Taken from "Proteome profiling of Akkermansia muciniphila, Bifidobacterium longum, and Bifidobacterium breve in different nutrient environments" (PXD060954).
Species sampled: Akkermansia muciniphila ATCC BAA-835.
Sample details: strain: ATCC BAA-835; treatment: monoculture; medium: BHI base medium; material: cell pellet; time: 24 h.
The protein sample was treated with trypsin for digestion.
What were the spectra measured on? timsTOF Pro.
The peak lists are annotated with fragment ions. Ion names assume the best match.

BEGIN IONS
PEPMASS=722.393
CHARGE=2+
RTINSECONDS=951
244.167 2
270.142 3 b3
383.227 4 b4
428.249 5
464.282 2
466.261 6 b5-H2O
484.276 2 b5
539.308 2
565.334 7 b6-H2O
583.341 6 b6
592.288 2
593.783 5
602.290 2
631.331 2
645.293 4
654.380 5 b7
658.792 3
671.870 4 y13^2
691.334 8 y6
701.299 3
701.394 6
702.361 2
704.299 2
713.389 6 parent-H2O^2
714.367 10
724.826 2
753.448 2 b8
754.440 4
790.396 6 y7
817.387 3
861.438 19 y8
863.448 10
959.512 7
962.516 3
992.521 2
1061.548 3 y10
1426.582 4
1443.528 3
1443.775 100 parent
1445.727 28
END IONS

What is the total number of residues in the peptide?
Residue count: 14.

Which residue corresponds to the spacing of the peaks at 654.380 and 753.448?
Subtraction gives 99.068, which matches the residue mass of valine (V) (99.068).

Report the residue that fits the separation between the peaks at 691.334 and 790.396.
A gap of 99.062 fits valine (V), residue mass 99.068.

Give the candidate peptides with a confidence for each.
TPALTVAVSQDVSR [99%]

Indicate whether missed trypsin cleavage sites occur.
Zero missed sites.

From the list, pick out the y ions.
y6, y7, y8, y10 and y13.

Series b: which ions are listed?
b3, b4, b5, b6, b7 and b8.